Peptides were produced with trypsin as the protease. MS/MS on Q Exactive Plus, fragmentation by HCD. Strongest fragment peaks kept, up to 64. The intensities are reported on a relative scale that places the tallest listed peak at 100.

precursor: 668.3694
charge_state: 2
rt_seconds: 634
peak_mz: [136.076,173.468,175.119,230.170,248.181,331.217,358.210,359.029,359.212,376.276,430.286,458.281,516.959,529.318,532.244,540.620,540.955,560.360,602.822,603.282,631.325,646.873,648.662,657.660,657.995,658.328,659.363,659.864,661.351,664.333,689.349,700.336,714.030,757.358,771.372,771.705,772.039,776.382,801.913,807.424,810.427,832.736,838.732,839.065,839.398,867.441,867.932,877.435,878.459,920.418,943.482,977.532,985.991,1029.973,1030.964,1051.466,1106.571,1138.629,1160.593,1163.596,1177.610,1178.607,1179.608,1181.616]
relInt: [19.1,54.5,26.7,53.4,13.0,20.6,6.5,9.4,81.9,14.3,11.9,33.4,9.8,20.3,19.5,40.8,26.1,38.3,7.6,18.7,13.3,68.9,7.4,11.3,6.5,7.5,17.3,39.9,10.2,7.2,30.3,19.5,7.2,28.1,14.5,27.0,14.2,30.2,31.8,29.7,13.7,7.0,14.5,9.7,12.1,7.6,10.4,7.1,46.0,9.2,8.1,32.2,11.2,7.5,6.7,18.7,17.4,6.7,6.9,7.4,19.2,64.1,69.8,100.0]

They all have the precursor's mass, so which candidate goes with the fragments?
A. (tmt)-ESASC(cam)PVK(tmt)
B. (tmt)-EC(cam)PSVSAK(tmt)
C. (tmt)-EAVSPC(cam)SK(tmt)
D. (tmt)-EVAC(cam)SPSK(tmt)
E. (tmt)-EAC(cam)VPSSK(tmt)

The answer is D, (tmt)-EVAC(cam)SPSK(tmt).

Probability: 99%
Labelled peaks: 376.276 y1+, 560.360 y3+, 807.424 y5+, 878.459 y6+, 977.532 y7+, 359.212 b1+, 458.281 b2+, 529.318 b3+, 689.349 b4+, 776.382 b5+, 331.217 a1+, 430.286 a2+, 661.351 a4+, 659.363 parent-H2O++, 659.864 parent-NH3++, 230.170 intact tag